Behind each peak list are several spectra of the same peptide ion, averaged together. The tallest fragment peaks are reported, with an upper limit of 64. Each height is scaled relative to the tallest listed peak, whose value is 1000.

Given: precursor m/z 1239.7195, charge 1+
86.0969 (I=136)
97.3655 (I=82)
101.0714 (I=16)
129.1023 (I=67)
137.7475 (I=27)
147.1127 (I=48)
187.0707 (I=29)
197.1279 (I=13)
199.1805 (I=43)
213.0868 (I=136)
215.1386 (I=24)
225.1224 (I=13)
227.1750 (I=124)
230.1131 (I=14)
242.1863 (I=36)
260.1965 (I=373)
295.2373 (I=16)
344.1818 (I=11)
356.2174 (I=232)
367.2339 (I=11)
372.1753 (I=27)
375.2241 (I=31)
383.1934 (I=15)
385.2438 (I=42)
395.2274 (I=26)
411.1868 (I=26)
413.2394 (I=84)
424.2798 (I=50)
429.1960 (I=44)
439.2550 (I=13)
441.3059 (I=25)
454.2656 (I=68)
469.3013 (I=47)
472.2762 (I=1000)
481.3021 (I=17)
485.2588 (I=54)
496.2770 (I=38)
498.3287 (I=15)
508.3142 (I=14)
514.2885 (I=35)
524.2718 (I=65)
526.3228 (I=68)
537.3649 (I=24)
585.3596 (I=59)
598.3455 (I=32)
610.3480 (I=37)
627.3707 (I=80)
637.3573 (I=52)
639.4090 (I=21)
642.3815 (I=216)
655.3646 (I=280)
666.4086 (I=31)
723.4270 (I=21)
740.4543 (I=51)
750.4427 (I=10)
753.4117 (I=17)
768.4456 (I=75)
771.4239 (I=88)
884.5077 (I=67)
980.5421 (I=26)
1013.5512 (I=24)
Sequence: ILEIEGLPDLK
Posterior probability: 99%
Lower-ranked matches: -
Chemical formula: C57H98N12O18 | Monoisotopic mass: 1238.7122 Da | Explained intensity: 82%
Marked peaks: 472.2762 -> y4+; 260.1965 -> y2+; 655.3646 -> b6+; 356.2174 -> b3+; 642.3815 -> y6+; 86.0969 -> imm. L/I; 213.0868 -> int. PD; 227.1750 -> b2+; 771.4239 -> y7+; 413.2394 -> int. IEGL; 627.3707 -> a6+; 768.4456 -> b7+; 454.2656 -> y4-H2O+; 129.1023 -> y1-H2O+; 884.5077 -> y8+; 585.3596 -> y5+; 485.2588 -> int. LEIE; 637.3573 -> b6-H2O+; 740.4543 -> a7+; 147.1127 -> y1+; 469.3013 -> b4+; 429.1960 -> int. EIEG; 199.1805 -> a2+; 242.1863 -> y2-H2O+; 598.3455 -> b5+; 375.2241 -> y3+; 187.0707 -> int. EG; 372.1753 -> int. EIE; 441.3059 -> a4+; 1013.5512 -> y9+; 753.4117 -> y7-H2O+; 383.1934 -> int. GLPD; 439.2550 -> int. LPDL; 750.4427 -> b7-H2O+

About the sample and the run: Source species: Escherichia coli. The experiment used HCD for fragmentation.